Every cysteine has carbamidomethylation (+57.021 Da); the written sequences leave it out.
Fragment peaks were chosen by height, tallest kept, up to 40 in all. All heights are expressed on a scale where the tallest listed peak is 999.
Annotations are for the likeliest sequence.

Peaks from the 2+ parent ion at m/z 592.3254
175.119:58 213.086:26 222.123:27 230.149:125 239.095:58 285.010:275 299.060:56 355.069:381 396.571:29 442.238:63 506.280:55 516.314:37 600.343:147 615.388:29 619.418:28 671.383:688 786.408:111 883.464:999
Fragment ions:
175.119: y1 +R
600.343: y5
671.383: y6 +A
786.408: y7 +D
883.464: y8 +P
442.238: y8^2
506.280: y9^2 +K
213.086: internal PD
230.149: internal TK
Possible sequences:
1. ATKPDAPTNLR (0.99)
Modifications: none
Formula: C50H86N16O17
Theoretical neutral mass: 1182.6357 Da
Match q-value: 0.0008

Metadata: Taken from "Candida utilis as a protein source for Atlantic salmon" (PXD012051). The sample was obtained from Salmo salar. The sample: material: blood plasma. Cleavage enzyme: trypsin. Spectra from Q Exactive.